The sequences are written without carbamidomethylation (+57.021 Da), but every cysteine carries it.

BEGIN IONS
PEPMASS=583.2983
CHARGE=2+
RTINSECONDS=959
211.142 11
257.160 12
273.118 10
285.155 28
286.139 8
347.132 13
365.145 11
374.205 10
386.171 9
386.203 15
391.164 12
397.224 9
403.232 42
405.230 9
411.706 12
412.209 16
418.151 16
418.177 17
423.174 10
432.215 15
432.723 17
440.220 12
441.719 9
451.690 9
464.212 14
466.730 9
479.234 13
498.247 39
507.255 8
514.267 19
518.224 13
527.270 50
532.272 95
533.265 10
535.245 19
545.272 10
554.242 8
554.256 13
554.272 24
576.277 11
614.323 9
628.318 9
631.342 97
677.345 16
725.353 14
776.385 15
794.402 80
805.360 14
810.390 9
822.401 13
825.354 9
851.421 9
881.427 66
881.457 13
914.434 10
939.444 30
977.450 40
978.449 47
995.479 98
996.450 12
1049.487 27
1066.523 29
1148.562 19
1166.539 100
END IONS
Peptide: VANSYVEQQK (99%)
PTMs: none | Formula: C50H80N14O18 | Monoisotopic mass: 1164.5775 Da | Mass error: +3.9 ppm | Bonds covered: 7 of 9 | Protein match: histidine kinase (ntrY, A0A0H3C8W0)
Marked peaks: 257.160 -> a3+, 273.118 -> ANS internal, 285.155 -> b3+, 347.132 -> NSY-H2O internal, 365.145 -> NSY internal, 386.203 -> y3-NH3+, 403.232 -> y3+, 432.215 -> y7-H2O++, 464.212 -> NSYV internal, 498.247 -> y8++, 507.255 -> a5+, 514.267 -> y4-H2O+, 518.224 -> b5-NH3+, 532.272 -> y4+, 535.245 -> b5+, 614.323 -> y5-NH3+, 631.342 -> y5+, 776.385 -> y6-H2O+, 794.402 -> y6+, 881.427 -> y7+, 977.450 -> y8-H2O+, 978.449 -> y8-NH3+, 995.479 -> y8+, 1049.487 -> y9-NH3+, 1066.523 -> y9+

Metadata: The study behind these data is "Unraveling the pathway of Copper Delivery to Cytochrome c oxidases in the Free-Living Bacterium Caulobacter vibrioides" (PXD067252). In terms of species, the sample is from Caulobacter vibrioides NA1000. Enzymatic digestion was performed using trypsin. Acquisition was done on timsTOF Pro.